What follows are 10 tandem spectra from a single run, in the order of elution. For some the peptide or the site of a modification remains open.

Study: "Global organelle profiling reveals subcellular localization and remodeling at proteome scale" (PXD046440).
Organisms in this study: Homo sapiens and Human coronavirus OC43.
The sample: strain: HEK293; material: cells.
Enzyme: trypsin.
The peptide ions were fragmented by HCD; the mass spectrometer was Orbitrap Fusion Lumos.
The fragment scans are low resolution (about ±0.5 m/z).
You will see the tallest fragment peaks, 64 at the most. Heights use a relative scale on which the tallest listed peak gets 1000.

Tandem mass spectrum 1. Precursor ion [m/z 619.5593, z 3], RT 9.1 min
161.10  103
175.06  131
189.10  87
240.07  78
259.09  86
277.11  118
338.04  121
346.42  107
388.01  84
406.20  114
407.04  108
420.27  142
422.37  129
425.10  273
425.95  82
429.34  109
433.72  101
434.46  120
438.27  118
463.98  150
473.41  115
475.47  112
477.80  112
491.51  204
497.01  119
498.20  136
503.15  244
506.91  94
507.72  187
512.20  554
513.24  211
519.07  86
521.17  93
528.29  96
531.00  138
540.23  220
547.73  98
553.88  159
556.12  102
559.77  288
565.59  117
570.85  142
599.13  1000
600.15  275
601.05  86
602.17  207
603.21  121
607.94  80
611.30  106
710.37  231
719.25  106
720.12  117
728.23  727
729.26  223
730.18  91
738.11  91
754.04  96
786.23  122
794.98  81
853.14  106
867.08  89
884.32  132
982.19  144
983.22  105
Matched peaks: 175.06 y1, 338.04 y2, 425.10 y3, 512.20 y4, 599.13 y5, 728.23 y6, 438.27 y7²⁺, 503.15 y8²⁺, 189.10 b2, 738.11 b7, 853.14 b8, 982.19 b9, 491.51 b9²⁺, 565.59 b10²⁺, 720.12 b7-H2O, 425.95 y3 isotope, 513.24 y4 isotope, 600.15 y5 isotope, 729.26 y6 isotope, 983.22 b9 isotope
Putative IDs:
1. STSS[Phospho]HGTDEM[Oxidation]ESSSYR | 0.45
2. STS[Phospho]SHGTDEM[Oxidation]ESSSYR | 0.40
3. STSSHGT[Phospho]DEM[Oxidation]ESSSYR | 0.05
Protein match: PHD finger protein 6 (PHF6, Q8IWS0); Taxon: Homo sapiens

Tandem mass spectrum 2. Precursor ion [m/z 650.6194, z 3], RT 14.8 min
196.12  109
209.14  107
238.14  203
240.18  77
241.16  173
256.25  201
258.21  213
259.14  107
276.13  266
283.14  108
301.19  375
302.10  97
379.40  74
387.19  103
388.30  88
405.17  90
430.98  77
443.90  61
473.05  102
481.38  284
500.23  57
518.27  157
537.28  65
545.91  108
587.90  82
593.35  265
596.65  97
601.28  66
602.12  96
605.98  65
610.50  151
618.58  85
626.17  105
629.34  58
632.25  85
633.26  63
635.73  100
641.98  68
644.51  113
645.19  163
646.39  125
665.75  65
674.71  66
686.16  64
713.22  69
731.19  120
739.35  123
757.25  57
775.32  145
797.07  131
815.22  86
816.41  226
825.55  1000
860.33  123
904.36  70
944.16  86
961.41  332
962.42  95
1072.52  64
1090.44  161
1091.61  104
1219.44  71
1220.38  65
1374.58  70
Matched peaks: 276.13 y2, 405.17 y3, 518.27 y4, 775.32 y6, 904.36 y7, 961.41 y8, 481.38 y8²⁺, 1090.44 y9, 545.91 y9²⁺, 1219.44 y10, 610.50 y10²⁺, 674.71 y11²⁺, 739.35 y12²⁺, 797.07 y13²⁺, 825.55 y14²⁺, 593.35 y15³⁺, 301.19 b2, 473.05 b4, 602.12 b5, 731.19 b6, 860.33 b7, 430.98 b7²⁺, 258.21 y2-H2O, 387.19 y3-H2O, 500.23 y4-H2O, 629.34 y5-NH3, 757.25 y6-H2O, 1072.52 y9-H2O, 601.28 y10-H2O²⁺, 665.75 y11-H2O²⁺, 816.41 y14-H2O²⁺, 283.14 b2-H2O, 713.22 b6-H2O, 962.42 y8 isotope, 1091.61 y9 isotope, 1220.38 y10 isotope
Putative IDs:
1. [Carbamidomethyl]-DKGDEEEEGEEKLEEK | 0.70

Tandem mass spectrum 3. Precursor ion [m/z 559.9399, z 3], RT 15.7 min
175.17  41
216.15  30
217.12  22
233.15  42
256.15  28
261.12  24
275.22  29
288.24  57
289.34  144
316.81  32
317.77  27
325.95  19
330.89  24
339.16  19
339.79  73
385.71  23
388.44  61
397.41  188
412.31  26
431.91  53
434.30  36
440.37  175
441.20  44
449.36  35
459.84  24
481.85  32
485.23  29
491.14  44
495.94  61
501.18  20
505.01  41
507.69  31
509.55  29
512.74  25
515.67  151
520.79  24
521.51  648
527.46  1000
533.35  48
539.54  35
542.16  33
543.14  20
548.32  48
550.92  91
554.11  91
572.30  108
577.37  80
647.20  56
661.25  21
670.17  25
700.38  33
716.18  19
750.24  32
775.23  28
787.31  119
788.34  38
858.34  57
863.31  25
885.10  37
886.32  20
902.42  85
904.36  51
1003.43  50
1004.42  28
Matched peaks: 175.17 y1, 288.24 y2, 670.17 y5, 440.37 b4, 577.37 b5, 289.34 b5²⁺, 397.41 b7²⁺, 548.32 b10²⁺, 485.23 y4-H3PO4, 572.30 y5-H3PO4, 700.38 y6-H3PO4, 787.31 y7-H3PO4, 902.42 y8-H3PO4, 1003.43 y9-H3PO4, 527.46 precursor-H3PO4³⁺, 554.11 precursor-H2O³⁺, 441.20 b4 isotope, 788.34 y7-H3PO4 isotope, 1004.42 y9-H3PO4 isotope
Putative IDs:
1. RGILHTDSQSQS[Phospho]LR | 0.85
2. RGILHTDSQS[Phospho]QSLR | 0.10
Mass error: -1.0 ppm; Bonds covered: 7 of 13; Protein match: Tyrosine-protein phosphatase non-receptor type 14 (PTPN14, Q15678); Taxon: Homo sapiens

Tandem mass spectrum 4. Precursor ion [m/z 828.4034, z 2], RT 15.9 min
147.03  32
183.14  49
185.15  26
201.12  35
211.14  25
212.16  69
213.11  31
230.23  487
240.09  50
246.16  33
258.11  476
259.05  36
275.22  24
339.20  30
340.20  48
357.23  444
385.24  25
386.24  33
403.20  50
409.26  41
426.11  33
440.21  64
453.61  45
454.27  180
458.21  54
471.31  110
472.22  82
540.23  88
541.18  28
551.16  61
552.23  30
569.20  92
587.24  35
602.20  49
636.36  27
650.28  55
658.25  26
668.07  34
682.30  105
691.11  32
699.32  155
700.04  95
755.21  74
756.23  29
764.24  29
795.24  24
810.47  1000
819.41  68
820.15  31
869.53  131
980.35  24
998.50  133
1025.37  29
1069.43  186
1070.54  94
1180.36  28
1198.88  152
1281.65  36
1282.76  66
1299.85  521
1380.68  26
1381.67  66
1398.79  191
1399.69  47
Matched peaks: 147.03 y1, 275.22 y2, 403.20 y3, 540.23 y4, 869.53 y7, 998.50 y8, 1069.43 y9, 1198.88 y10, 1299.85 y11, 1398.79 y12, 700.04 y12²⁺, 258.11 b2, 357.23 b3, 458.21 b4, 587.24 b5, 658.25 b6, 385.24 y3-H2O, 386.24 y3-NH3, 980.35 y8-H2O, 1281.65 y11-H2O, 1380.68 y12-H2O, 240.09 b2-H2O, 339.20 b3-H2O, 440.21 b4-H2O, 569.20 b5-H2O, 682.30 b12-H2O²⁺, 230.23 a2, 819.41 precursor-H2O²⁺, 541.18 y4 isotope, 1070.54 y9 isotope, 1399.69 y12 isotope
Putative IDs:
1. [Carbamidomethyl]-SLVTEAENSQHQQK | 0.70

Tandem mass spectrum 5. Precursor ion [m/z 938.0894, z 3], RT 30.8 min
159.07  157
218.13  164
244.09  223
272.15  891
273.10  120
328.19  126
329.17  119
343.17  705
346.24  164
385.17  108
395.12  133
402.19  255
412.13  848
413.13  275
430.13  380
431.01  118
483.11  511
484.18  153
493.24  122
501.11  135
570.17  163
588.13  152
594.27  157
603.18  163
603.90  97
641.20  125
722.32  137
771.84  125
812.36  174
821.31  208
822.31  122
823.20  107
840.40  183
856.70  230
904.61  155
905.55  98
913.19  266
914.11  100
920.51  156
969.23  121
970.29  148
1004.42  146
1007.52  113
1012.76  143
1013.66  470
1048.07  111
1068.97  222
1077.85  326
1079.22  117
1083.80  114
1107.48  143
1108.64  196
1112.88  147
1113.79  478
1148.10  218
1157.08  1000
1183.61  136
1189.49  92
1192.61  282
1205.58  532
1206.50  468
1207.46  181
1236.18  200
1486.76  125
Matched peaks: 218.13 y2, 346.24 y3, 493.24 y4, 594.27 y5, 722.32 y6, 821.31 y7, 1007.52 y9, 1108.64 y10, 1205.58 y11, 1486.76 y14, 812.36 y15²⁺, 913.19 y17²⁺, 1077.85 y20²⁺, 1112.88 y21²⁺, 272.15 b2, 343.17 b3, 430.13 b4, 501.11 b5, 588.13 b6, 1189.49 b12, 328.19 y3-H2O, 412.13 b4-H2O, 483.11 b5-H2O, 570.17 b6-H2O, 244.09 a2, 413.13 b4-H2O isotope, 431.01 b4 isotope, 822.31 y7 isotope, 1206.50 y11 isotope
Putative IDs:
1. C[Carbamidomethyl]Q[Ammonia-loss]ASASAESLNSHSGHPTADVQTFQAK | 0.75

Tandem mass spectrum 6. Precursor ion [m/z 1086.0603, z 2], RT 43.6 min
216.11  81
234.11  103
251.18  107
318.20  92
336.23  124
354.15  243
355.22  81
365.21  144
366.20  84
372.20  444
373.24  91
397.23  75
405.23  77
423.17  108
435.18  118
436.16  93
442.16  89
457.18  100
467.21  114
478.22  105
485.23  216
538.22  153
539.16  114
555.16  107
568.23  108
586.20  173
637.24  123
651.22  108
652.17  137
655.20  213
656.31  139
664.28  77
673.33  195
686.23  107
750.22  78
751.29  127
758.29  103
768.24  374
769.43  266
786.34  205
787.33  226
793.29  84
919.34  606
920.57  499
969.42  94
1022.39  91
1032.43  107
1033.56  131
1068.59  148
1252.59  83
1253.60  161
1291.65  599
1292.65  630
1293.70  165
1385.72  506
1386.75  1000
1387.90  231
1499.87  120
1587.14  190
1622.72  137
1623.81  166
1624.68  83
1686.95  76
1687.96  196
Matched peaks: 234.11 y2, 365.21 y3, 478.22 y4, 919.34 y8, 1032.43 y9, 1385.72 y12, 750.22 y13²⁺, 1686.95 y15, 372.20 b3, 485.23 b4, 586.20 b5, 673.33 b6, 786.34 b7, 1252.59 b11, 216.11 y2-H2O, 354.15 b3-H2O, 467.21 b4-H2O, 568.23 b5-H2O, 457.18 a4, 355.22 b3-H2O isotope, 373.24 b3 isotope
Putative IDs:
1. FSHLTSLPQQLPSQQ[Deamidated]LMSK | 0.50
2. FSHLTSLPQQLPSQ[Deamidated]QLMSK | 0.45
Protein match: La-related protein 1 (LARP1, Q6PKG0); Taxon: Homo sapiens

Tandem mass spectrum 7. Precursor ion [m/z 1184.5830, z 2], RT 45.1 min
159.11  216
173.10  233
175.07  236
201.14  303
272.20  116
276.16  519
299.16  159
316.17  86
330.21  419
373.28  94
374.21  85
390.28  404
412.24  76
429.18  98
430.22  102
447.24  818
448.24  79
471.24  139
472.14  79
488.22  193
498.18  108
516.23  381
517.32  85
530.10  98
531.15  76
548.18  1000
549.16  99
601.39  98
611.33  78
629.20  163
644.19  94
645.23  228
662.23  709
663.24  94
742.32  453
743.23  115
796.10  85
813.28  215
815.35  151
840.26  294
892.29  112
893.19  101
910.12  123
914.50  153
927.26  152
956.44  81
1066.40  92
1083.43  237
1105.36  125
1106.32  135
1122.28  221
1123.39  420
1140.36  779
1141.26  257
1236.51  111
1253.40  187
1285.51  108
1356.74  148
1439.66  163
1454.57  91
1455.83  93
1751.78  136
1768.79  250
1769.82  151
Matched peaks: 840.26 y8, 1454.57 y15, 299.16 b3, 412.24 b4, 815.35 b7, 914.50 b8, 645.23 y7-H3PO4, 742.32 y8-H3PO4, 956.44 y10-H3PO4, 1285.51 y14-H3PO4, 1356.74 y15-H3PO4, 1455.83 y16-H3PO4
Putative IDs:
1. AVQLM[Oxidation]QQVASNGATLPSALS[Phospho]ASK | 0.55
2. AVQLM[Oxidation]QQVASNGATLPSALSAS[Phospho]K | 0.30
Protein match: BAR/IMD domain-containing adapter protein 2 (BAIAP2, Q9UQB8); Taxon: Homo sapiens

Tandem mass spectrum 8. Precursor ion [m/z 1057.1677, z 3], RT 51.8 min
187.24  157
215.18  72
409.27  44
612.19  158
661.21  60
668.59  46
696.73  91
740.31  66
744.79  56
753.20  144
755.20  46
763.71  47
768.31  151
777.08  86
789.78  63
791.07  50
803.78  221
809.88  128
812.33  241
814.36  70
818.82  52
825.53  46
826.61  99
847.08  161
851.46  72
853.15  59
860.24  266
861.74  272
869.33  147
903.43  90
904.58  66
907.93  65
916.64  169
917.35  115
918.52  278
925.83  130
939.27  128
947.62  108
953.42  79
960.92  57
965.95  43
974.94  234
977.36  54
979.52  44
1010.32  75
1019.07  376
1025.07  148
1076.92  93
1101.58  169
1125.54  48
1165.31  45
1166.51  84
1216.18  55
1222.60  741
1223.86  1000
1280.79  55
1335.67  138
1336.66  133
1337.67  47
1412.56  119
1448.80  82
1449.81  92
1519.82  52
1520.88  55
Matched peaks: 409.27 y3, 740.31 y6, 1125.54 y11, 1222.60 y12, 1335.67 y13, 1448.80 y14, 1519.82 y15, 1165.31 y22²⁺, 215.18 b2, 861.74 b15²⁺, 974.94 b17²⁺, 812.33 b15-H3PO4²⁺, 869.33 b16-H3PO4²⁺, 925.83 b17-H3PO4²⁺, 1166.51 b23-H3PO4²⁺, 187.24 a2, 777.08 b14-H3PO4²⁺ or y22³⁺, 939.27 y18²⁺ or y9, 1336.66 y13 isotope, 1449.81 y14 isotope, 1520.88 y15 isotope
Putative IDs:
1. TLTS[Phospho]QDDKPLNYGHALLPGEGAAMAEYVK | 0.55
2. TLT[Phospho]SQDDKPLNYGHALLPGEGAAMAEYVK | 0.25

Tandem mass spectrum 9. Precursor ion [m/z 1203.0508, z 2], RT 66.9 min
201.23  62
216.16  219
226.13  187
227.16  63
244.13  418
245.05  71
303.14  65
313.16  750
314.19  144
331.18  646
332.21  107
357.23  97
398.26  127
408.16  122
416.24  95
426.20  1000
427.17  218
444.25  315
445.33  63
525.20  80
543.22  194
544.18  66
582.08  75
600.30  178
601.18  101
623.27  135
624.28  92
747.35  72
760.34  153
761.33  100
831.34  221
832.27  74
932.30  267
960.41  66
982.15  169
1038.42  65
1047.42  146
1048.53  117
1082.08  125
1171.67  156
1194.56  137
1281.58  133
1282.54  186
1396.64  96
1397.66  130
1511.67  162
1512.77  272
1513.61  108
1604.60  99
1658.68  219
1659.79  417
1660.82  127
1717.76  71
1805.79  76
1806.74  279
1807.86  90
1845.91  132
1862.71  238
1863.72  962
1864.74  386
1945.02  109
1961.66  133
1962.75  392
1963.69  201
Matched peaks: 623.27 y5, 760.34 y6, 831.34 y7, 960.41 y8, 1047.42 y9, 1194.56 y10, 1281.58 y11, 1396.64 y12, 1511.67 y13, 1658.68 y14, 1805.79 y15, 1862.71 y16, 932.30 y16²⁺, 1961.66 y17, 1038.42 y18²⁺, 244.13 b2, 331.18 b3, 444.25 b4, 543.22 b5, 600.30 b6, 747.35 b7, 1845.91 y16-NH3, 226.13 b2-H2O, 313.16 b3-H2O, 426.20 b4-H2O, 525.20 b5-H2O, 582.08 b6-H2O, 216.16 a2, 303.14 a3, 416.24 a4, 427.17 b4-H2O isotope, 445.33 b4 isotope, 544.18 b5 isotope, 832.27 y7 isotope, 1048.53 y9 isotope
Putative IDs:
1. [Carbamidomethyl]-DASIVGFFDDSFSEAHSEFLK | 0.65

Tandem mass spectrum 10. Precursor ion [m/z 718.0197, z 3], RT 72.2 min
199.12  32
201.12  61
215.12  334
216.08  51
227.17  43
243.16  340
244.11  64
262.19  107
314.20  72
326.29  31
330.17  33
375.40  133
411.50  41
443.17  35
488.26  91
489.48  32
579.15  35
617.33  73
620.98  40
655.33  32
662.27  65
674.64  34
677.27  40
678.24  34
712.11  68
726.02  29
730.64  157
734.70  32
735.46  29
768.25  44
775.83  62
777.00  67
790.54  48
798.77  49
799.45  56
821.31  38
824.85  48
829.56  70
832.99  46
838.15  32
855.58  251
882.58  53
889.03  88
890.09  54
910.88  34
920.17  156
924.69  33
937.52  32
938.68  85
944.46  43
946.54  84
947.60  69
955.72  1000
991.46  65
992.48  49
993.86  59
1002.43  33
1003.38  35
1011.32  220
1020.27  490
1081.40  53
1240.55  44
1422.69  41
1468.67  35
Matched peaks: -
Putative IDs: no reliable match